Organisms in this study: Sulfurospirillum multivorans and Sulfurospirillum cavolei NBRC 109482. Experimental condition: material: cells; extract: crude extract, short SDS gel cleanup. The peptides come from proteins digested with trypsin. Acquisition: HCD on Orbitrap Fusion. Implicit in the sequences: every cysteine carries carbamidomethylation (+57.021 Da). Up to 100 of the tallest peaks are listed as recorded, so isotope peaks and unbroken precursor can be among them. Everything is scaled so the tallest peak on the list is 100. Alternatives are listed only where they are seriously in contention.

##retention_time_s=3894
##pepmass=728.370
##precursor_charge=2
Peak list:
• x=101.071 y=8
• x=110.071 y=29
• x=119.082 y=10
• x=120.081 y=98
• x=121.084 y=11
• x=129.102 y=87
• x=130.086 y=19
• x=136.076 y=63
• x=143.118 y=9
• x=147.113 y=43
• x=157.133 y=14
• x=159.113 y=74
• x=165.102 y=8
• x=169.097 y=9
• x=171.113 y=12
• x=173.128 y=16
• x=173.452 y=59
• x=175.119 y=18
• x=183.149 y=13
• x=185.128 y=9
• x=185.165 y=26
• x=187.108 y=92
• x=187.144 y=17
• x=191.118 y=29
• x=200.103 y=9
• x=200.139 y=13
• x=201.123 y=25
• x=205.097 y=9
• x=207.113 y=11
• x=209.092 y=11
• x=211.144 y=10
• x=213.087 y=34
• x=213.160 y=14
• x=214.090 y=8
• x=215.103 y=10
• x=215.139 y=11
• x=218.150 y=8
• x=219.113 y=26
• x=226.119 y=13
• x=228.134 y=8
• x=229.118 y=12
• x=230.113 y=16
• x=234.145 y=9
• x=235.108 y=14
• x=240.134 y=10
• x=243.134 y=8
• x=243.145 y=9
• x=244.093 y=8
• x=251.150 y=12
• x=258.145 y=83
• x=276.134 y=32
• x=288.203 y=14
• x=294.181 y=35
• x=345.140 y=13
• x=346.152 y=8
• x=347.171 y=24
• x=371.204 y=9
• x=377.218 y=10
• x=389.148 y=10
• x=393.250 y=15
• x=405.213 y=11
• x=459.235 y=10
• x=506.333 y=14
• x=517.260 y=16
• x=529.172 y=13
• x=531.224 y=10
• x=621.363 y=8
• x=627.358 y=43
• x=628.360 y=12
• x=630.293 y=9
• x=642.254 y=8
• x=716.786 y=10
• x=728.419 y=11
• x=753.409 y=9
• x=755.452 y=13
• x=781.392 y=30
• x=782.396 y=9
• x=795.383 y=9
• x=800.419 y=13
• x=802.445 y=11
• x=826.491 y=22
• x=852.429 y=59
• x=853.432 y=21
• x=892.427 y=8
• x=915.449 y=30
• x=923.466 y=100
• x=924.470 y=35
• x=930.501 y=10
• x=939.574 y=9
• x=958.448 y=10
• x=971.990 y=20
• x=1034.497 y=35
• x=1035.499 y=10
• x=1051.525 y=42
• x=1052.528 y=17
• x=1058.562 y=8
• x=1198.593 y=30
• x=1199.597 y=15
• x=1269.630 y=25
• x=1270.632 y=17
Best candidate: SVAFQAACDLVFK
Estimated confidence: 99%
Alternative assignments: nothing close
PTMs: only the fixed ones | Elemental formula: C66H102N16O19S | Share of listed intensity explained: 62% | Bond coverage: 11 of 12 | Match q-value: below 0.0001 | Residues whose order the peaks leave open: S1-V2
Peaks accounted for: Q immonium (101.071), F immonium (120.081), F immonium isotope (121.084), y1-H2O (129.102), y1-NH3 (130.086), internal VA-CO (143.118), y1 (147.113), a2 (159.113), b2-H2O (169.097), internal VA (171.113), internal LV-CO (185.165), b2 (187.108), internal AF-CO (191.118), internal QA (200.103), internal DL-CO (201.123), internal LV (213.160), internal AF (219.113), internal DL (229.118), b3-H2O (240.134), b3 (258.145), internal FQ (276.134), y2 (294.181), internal AFQ (347.171), a4 (377.218), internal CDL (389.148), y3 (393.250), b4 (405.213), y4 (506.333), y9-H2O²⁺ (517.260), y5 (621.363), y6 (781.392), y6 isotope (782.396), y7 (852.429), y7 isotope (853.432), y8 (923.466), y8 isotope (924.470), y9-NH3 (1034.497), y9-NH3 isotope (1035.499), y9 (1051.525), y9 isotope (1052.528), y10 (1198.593), y10 isotope (1199.597), y11 (1269.630), y11 isotope (1270.632)